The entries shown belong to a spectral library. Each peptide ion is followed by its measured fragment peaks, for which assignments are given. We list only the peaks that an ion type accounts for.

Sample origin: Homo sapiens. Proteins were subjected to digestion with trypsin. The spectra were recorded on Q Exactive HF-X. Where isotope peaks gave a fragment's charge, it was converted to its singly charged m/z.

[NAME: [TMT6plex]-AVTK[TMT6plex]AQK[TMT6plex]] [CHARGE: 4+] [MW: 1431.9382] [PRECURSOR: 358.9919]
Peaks
'101.071','4' Imm-Q
'200.104','1' int. AQ
'230.171','100' tag ion
'244.158','3' y2-NH3^2+
'273.213','8' a1
'301.208','44' b1
'372.282','5' a2
'376.277','47' y1
'400.277','18' b2
'429.302','2' int. K[TMT6plex]A
'441.303','2' int. TK[TMT6plex]-H2O
'459.314','1' int. TK[TMT6plex]
'483.314','3' b3-H2O
'486.325','1' y2-H2O
'487.309','24' y2-NH3
'501.324','6' b3
'504.336','12' y2
'558.347','3' y3-NH3
'575.373','5' y3
'830.588','39' a4
'840.571','4' b4-H2O
'858.583','68' b4
'901.626','11' a5
'915.603','2' y4-NH3
'929.621','7' b5
'932.631','4' y4
Probability: 99%

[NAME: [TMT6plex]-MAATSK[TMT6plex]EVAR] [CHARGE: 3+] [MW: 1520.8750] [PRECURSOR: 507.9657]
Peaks
'102.055','6' Imm-E
'112.087','3' Imm-R-NH3
'158.093','8' y1-NH3
'175.120','55' y1
'230.171','100' tag ion
'345.225','4' y3
'361.212','6' b1
'503.286','10' b3
'581.345','13' y9^2+
'1048.627','14' b6
'1177.667','26' b7
'1276.734','7' b8
Probability: 98%